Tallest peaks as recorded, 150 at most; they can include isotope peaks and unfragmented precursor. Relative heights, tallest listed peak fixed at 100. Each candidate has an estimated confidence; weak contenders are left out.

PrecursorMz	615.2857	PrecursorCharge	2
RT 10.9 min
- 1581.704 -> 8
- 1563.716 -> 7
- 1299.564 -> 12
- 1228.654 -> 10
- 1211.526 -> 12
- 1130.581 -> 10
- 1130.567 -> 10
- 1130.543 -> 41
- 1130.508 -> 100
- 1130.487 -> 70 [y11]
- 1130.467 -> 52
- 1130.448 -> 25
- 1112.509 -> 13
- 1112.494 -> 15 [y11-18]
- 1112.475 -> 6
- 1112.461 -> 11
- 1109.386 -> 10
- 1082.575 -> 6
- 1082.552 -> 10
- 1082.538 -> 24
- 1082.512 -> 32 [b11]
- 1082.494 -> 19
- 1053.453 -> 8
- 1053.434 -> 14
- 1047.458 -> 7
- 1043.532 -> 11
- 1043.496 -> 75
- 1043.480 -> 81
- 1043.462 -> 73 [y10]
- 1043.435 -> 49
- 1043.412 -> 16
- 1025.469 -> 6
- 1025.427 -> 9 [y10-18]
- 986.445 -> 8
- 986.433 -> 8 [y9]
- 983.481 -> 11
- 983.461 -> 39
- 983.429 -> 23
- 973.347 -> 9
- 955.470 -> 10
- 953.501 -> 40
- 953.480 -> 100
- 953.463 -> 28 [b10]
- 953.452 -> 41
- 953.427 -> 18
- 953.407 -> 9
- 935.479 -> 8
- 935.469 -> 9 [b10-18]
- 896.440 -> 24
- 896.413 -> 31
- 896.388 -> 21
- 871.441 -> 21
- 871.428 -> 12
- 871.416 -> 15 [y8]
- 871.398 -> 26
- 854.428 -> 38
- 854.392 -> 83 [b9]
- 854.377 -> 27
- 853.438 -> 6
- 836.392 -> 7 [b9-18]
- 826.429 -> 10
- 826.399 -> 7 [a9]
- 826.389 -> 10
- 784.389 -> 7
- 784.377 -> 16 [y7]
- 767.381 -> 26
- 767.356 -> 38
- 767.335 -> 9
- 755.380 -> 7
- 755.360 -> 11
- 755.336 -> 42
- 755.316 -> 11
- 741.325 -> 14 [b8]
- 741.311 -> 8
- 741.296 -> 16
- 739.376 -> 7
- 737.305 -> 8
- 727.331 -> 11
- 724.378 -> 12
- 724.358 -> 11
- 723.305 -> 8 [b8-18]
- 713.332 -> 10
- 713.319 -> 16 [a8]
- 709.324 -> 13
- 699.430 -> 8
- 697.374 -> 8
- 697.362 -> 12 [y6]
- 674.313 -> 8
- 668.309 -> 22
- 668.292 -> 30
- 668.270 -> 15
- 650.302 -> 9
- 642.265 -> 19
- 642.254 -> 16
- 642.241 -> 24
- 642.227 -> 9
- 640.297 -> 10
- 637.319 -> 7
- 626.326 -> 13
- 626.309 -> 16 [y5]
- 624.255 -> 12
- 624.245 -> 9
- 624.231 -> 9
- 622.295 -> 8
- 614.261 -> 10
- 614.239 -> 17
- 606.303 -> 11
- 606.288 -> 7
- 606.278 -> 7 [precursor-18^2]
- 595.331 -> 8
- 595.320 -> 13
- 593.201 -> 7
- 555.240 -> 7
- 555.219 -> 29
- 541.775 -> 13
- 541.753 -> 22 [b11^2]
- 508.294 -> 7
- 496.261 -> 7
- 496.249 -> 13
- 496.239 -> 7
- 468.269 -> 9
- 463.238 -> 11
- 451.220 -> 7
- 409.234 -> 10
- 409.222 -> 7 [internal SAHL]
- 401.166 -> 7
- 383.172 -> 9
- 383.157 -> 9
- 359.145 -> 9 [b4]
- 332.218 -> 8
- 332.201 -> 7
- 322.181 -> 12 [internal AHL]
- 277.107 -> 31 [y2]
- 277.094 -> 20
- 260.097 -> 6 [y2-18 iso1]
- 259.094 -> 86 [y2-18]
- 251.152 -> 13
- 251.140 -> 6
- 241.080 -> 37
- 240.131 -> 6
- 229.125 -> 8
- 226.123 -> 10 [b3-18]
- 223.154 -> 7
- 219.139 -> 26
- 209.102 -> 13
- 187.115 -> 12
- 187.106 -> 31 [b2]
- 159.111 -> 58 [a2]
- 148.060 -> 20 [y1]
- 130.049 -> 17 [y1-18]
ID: VSGDSSAHLVEE, firm
Mods: none | Calculated monoisotopic mass: 1228.5572 Da | Bonds covered: 11 of 11 | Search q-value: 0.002 | Species: Homo sapiens

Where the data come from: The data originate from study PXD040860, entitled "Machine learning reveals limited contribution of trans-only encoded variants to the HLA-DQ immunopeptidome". Sample: Homo sapiens. Digestion enzyme: none used. What were the spectra measured on? TripleTOF 5600.